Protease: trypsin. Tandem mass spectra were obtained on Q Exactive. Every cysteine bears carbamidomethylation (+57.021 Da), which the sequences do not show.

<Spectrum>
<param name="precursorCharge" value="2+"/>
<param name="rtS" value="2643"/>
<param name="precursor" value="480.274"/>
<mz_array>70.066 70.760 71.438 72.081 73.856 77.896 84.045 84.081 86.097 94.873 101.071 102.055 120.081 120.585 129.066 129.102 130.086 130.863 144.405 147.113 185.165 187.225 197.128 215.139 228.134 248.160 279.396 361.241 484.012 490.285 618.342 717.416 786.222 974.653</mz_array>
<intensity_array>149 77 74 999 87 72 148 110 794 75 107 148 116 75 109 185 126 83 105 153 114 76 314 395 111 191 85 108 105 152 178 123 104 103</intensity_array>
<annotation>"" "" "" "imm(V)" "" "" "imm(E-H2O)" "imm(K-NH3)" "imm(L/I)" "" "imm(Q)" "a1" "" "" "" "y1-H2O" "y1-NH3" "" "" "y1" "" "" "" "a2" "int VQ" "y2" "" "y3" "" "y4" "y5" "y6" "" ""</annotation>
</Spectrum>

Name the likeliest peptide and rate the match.
EIVQELTK (confidence 0.99)